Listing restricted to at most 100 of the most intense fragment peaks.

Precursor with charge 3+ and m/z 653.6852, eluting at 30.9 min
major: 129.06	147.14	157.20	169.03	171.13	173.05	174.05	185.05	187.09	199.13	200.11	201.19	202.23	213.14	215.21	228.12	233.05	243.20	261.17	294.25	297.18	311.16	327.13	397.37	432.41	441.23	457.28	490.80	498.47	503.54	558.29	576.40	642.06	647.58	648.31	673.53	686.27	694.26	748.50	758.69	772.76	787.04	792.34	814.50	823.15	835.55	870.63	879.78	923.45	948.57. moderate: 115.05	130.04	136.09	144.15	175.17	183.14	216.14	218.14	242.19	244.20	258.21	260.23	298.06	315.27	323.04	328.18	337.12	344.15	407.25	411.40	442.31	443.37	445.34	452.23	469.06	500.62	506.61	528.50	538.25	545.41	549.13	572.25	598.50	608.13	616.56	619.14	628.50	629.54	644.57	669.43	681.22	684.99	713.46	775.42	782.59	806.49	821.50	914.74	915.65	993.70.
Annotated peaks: 147.14: y1 +K; 261.17: y2 +N; 445.34: y4 +AL; 558.29: y5 +L; 686.27: y6 +Q; 694.26: y12^2; 758.69: y13^2 +E; 823.15: y14^2 +E; 879.78: y15^2 +I; 315.27: b3 +NSI; 129.06: y1-H2O; 243.20: y2-H2O; 297.18: b3-H2O
ID: NSIEEESKKDIQLALNK
Assignment confidence: 99%
Modifications: none
Formula: C83H143N23O31
Theoretical neutral mass: 1958.0320 Da
Error: +0.9 ppm
Bonds covered: 9 of 16
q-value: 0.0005
From protein: Chaperone protein DnaK (dnaK, O32464)
Precursor neutral mass: 1958.034 Da

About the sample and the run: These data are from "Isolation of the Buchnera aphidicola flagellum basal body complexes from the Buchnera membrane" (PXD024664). In terms of species, the sample is from Buchnera aphidicola str. APS (Acyrthosiphon pisum). Tests a procedure to isolate flagellum basal body complexes from the membrane of the aphid endosymbiont Buchnera aphidicola. Samples were taken at five successive purification steps (lysate, pH 10, first spin, third spin, final pellet) and analysed by proteomics to follow the enrichment of flagellum-related proteins. Buchnera cells isolated from pea aphids, lysed (lysozyme, EDTA, Triton, DNase), pH 10, 5000g spins, 30,000g pellet in TET buffer; SDS-PAGE bands excised; C18 nanoLC-MS/MS on Orbitrap Fusion, HCD; SEQUEST/Proteome Discoverer. Sample conditions: strain: APS (symbiont of Acyrthosiphon pisum); material: Buchnera cells isolated from pea aphids; host: Acyrthosiphon pisum line LSR1, 4th instar. Proteolytic enzyme: trypsin. MS/MS acquired on Orbitrap Fusion. Low-resolution MS/MS; allow 0.5 m/z on fragment masses.